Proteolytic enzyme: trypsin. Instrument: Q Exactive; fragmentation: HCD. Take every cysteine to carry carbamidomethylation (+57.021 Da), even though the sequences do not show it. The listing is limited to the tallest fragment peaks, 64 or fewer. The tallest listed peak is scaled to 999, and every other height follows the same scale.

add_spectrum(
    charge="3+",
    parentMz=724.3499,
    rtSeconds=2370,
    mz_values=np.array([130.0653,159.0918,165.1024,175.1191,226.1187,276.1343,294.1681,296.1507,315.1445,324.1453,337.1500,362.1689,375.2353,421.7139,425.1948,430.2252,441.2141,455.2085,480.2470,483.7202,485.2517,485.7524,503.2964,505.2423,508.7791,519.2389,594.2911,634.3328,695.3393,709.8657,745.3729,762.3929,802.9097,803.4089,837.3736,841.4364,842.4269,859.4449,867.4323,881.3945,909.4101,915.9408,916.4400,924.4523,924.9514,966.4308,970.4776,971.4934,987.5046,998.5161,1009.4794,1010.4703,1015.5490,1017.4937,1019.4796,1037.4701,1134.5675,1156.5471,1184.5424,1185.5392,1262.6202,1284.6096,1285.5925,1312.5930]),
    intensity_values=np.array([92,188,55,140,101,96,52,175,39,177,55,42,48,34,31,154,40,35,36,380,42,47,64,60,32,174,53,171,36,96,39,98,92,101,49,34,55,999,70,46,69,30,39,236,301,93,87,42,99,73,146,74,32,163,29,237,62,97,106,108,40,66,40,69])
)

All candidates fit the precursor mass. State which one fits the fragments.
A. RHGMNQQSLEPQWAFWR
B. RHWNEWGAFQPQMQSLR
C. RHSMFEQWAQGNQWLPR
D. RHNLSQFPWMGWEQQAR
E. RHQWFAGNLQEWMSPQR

RHWNEWGAFQPQMQSLR, candidate B. b and y ion matches: 2 for A, 22 for B, 3 for C, 2 for D and 2 for E.

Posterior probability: 0.99
Fragment ions:
175.1191 y1 +R
375.2353 y3 +SL
503.2964 y4 +Q
634.3328 y5 +M
762.3929 y6 +Q
859.4449 y7 +P
430.2252 y7(2+)
987.5046 y8 +Q
1134.5675 y9 +F
1262.6202 y11 +GA
294.1681 b2 +RH
480.2470 b3 +W
594.2911 b4 +N
362.1689 b5(2+) +E
909.4101 b6 +W
455.2085 b6(2+)
966.4308 b7 +G
483.7202 b7(2+)
1037.4701 b8 +A
519.2389 b8(2+)
1184.5424 b9 +F
1312.5930 b10 +Q
745.3729 y6-NH3
841.4364 y7-H2O
842.4269 y7-NH3
421.7139 y7-NH3(2+)
970.4776 y8-NH3
485.2517 y8-H2O(2+)
1009.4794 a8
1156.5471 a9
1284.6096 a10
226.1187 internal QP
276.1343 internal FQ
296.1507 internal HW-CO
315.1445 internal WGA
324.1453 internal HW
159.0918 Imm-W
485.7524 y8-H2O(2+) isotope
1185.5392 b9 isotope